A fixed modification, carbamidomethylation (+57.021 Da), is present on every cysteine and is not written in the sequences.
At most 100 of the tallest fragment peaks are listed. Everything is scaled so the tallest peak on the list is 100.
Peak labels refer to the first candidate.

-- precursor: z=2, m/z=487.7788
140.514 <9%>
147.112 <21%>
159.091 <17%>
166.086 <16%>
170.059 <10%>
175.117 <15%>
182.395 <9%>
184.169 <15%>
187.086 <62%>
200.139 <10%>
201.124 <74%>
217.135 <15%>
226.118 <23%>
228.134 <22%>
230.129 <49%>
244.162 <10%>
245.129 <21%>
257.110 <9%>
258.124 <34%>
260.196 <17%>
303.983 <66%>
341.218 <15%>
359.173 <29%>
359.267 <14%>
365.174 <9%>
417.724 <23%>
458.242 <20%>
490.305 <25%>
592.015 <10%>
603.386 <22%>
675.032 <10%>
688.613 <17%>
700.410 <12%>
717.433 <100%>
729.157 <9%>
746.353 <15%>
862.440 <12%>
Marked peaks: 147.112: y(1) | 159.091: immonium W | 230.129: a(2) | 258.124: b(2) | 260.196: y(2) | 359.173: internal-NIM | 359.267: y(3) | 458.242: internal-NIMV | 490.305: y(4) | 603.386: y(5) | 700.410: y(6)-17 | 717.433: y(6)
What it could be:
1. AWNIMVLK [0.99]
Modified residues: none
Formula: C46H75N11O10S
Calculated mass: 973.5419 Da
Explained intensity: 42%
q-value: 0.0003
Protein: Glycogen phosphorylase, liver form (PYGL, Q0VCM4)
Organism: Bos taurus
Precursor neutral mass: 973.543 Da
Order not fixed by the main ion series: A1-W2

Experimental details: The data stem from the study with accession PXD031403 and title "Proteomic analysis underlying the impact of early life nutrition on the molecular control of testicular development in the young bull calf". Species of origin: Bos taurus. Recorded for this sample: material: testes parenchyma. Digestion: trypsin. Data were collected with HCD fragmentation on Q Exactive.